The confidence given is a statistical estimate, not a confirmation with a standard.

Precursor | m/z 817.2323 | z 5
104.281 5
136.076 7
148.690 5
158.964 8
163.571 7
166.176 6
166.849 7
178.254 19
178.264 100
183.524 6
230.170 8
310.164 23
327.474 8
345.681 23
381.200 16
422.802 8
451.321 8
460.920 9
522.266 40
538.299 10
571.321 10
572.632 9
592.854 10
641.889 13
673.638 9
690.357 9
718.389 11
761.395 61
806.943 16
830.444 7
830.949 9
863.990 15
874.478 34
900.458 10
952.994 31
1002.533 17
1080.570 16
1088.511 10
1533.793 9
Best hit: (tmtpro)-GC(cam)PAALPLSNLYETMGVVGSTTTQLYTDRTEK(tmtpro) - good, 90%
PTMs: a TMTpro tag on the N-terminus, carbamidomethylation on C2 and a TMTpro tag on K32
Explained intensity: 38%
Backbone bonds with an ion: 9 of 31
Organism: Mus musculus
Measured neutral mass: 4081.125 Da
Order not fixed by the main ion series: G1-C2, P3-A4, P7-M15, G16-V17, G19-T21, T22-E31
Assignments:
451.321,y1 +K(tmtpro)
830.444,y11^2+
952.994,y14^2+ +GST
1002.533,y15^2+ +V
1080.570,y17^2+ +GV
522.266,b2 +(tmtpro)-GC(cam)
690.357,b4 +PA
761.395,b5 +A
874.478,b6 +L
136.076,immonium Y
830.949,y11^2+ isotope

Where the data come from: Source organism: Mus musculus. Conditions of this sample: material: heart. Proteins were cut into peptides with trypsin. Fragmentation was carried out by HCD, with Orbitrap Fusion Lumos as the instrument.